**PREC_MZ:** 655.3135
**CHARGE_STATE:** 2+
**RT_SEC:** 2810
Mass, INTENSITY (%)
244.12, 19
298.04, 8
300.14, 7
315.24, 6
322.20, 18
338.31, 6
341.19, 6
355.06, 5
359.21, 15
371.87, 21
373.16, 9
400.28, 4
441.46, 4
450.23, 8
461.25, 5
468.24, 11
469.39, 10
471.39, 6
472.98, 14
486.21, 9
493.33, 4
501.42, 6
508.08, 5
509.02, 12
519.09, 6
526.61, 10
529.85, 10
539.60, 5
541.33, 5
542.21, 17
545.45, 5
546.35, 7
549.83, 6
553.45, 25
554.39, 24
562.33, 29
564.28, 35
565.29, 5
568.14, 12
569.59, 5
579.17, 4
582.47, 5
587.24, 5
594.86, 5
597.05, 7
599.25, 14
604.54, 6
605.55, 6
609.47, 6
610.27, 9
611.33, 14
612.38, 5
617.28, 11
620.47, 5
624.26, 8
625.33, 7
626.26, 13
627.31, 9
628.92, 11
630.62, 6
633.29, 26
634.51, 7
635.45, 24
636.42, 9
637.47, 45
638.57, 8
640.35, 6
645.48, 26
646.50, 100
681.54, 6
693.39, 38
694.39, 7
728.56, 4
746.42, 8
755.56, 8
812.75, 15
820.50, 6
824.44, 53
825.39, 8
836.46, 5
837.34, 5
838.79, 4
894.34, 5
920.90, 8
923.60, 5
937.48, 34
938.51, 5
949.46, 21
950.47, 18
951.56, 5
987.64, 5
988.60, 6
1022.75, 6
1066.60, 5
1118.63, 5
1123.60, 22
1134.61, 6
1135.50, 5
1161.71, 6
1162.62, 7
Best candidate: SVGELMENQFR
Confidence: 90%
Formula: C55H88N16O19S
Monoisotopic mass: 1308.6132 Da
Error: -0.6 ppm
Backbone bonds with an ion: 8 of 10
Peak annotations: 244.12: b3; 322.20: y2; 373.16: b4; 450.23: y3; 468.24: b5-18; 486.21: b5; 546.35: y4-18; 562.33: y9^2+; 564.28: y4; 565.29: y4 isotope; 599.25: b6-18; 617.28: b6; 646.50: precursor-18^2+; 693.39: y5; 694.39: y5 isotope; 746.42: b7; 824.44: y6; 825.39: y6 isotope; 937.48: y7; 938.51: y7 isotope; 988.60: b9; 1066.60: y8; 1123.60: y9

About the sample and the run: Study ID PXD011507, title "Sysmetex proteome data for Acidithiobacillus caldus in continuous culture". The sample under study is from Acidithiobacillus caldus. Reference proteome of the acidophilic sulfur-oxidising bacterium Acidithiobacillus caldus grown axenically in continuous culture, part of a biomining project studying planktonic and biofilm cells of single and mixed acidophile cultures on chalcopyrite. Sample conditions: strain: DSM 8584; genome: GCF_000175575.2; setting: axenic continuous culture, 38 °C; medium: Mackintosh basal salt medium with 5 mM potassium tetrathionate, pH 2.0. Enzymatic digestion was performed using trypsin. Setup: LTQ Orbitrap Elite, CID. Low-resolution MS/MS; allow 0.5 m/z on fragment masses.